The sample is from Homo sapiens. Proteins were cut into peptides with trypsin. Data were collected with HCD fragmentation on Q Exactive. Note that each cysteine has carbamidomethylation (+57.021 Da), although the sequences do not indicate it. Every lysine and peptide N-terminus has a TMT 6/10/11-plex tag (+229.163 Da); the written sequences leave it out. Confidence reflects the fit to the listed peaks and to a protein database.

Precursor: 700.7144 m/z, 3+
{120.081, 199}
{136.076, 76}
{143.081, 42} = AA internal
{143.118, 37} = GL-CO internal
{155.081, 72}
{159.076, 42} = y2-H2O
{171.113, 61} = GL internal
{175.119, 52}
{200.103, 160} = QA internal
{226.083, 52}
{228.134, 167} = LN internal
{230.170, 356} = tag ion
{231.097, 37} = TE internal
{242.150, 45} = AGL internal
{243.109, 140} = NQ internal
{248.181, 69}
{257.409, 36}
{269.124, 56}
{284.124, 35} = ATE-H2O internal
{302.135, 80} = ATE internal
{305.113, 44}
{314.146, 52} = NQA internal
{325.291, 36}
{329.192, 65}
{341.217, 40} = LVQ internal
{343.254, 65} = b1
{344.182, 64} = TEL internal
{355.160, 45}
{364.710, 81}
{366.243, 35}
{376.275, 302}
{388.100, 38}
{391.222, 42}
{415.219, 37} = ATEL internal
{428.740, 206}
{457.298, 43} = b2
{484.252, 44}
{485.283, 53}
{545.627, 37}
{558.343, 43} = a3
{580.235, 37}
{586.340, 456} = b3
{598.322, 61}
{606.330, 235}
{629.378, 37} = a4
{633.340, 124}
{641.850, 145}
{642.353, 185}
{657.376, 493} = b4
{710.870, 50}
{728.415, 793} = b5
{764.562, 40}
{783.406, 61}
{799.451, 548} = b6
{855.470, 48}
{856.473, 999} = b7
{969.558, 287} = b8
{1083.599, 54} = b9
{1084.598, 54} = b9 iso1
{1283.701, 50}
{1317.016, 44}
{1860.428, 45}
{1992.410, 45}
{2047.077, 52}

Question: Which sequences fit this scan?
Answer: LNEAAAGLNQAATELVQAS (prob. 90%)

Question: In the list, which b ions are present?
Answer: b1, b2, b3, b4, b5, b6, b7, b8 and b9.

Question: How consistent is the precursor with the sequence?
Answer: Expected m/z 700.7093; deviation +7.2 ppm.

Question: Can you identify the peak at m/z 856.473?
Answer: It is b7 at m/z 856.473: the first 7 residues (LNEAAAG), charge 1+.